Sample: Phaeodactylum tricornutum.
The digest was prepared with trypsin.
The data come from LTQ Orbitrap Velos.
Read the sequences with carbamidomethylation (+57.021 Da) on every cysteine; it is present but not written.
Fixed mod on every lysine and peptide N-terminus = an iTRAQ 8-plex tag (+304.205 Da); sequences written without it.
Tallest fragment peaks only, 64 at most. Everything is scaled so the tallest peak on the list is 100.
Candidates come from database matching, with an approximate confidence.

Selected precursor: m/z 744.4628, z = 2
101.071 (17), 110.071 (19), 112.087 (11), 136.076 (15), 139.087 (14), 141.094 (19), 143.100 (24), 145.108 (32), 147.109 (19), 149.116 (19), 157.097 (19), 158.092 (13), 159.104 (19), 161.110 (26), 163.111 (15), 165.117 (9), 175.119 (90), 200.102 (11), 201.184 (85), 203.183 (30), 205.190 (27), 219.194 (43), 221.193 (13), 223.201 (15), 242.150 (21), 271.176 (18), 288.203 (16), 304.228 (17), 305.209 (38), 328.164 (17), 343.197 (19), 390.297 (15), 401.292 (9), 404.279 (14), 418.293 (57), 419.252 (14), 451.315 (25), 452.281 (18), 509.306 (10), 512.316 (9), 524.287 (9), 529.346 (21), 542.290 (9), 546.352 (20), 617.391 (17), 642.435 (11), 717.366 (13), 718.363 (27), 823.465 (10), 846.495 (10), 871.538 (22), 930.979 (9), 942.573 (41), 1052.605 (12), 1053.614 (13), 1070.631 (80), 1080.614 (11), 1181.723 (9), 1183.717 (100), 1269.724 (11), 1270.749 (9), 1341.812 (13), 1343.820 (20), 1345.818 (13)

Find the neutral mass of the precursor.
1486.911 Da = 2 × (m/z − 1.00728).

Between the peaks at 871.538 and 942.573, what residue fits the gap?
It works out to 71.035, which fits alanine (A) (residue mass 71.037).

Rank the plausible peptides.
IQAQTIQILR, probability 0.99

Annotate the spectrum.
175.119 is y1+, 288.203 is y2+, 401.292 is y3+, 529.346 is y4+, 642.435 is y5+, 871.538 is y7+, 942.573 is y8+, 1070.631 is y9+, 418.293 is b1+, 546.352 is b2+, 617.391 is b3+, 846.495 is b5+, 158.092 is y1-NH3+, 271.176 is y2-NH3+, 512.316 is y4-NH3+, 1052.605 is y9-H2O+, 1053.614 is y9-NH3+, 390.297 is a1+, 200.102 is internal-QA, 242.150 is internal-IQ, 328.164 is internal-QAQ, 343.197 is internal-QTI, 101.071 is imm Q, 112.087 is imm R-NH3

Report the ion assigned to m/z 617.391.
The ion observed at m/z 617.391 is b3+. It represents the first 3 residues (IQA), charge 1+.

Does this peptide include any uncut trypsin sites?
Missed cleavages: none.

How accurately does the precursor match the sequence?
With a calculated m/z of 744.4642, the error comes to -1.9 ppm.

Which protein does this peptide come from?
Uncharacterized protein (PTTT1_LOCUS48862, A0A8J9SH37), residues 226 to 235.